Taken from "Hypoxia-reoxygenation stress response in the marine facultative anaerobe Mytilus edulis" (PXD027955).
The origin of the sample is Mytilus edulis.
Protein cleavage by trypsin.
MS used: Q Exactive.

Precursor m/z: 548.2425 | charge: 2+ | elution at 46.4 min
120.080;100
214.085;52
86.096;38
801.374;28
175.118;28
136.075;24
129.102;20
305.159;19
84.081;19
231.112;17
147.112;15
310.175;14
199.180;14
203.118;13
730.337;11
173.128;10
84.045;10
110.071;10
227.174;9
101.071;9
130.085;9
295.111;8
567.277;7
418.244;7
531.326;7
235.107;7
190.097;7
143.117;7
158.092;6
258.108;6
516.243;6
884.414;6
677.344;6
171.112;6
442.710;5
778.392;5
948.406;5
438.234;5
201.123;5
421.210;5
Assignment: FM[Oxidation]AYEQYK
Probability correct: 99%
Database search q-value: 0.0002
From protein: SLC25A23S (MEDL_18831, A0A8S3RCR9)
Location: 266-273
Taxon: Mytilus edulis
Order taken from the database: none
Peak annotations: 84.045 imm(E-H2O), 84.081 imm(K-NH3), 101.071 imm(Q), 120.080 imm(F), 129.102 y(1)-H2O, 130.085 y(1)-NH3, 136.075 imm(Y), 147.112 y(1), 231.112 b(2)-CH4SO, 295.111 b(2), 310.175 y(2), 421.210 y(3)-NH3, 438.234 y(3), 516.243 prec-CH4SO++, 567.277 y(4), 730.337 y(5), 801.374 y(6), 884.414 y(7)-CH4SO, 948.406 y(7)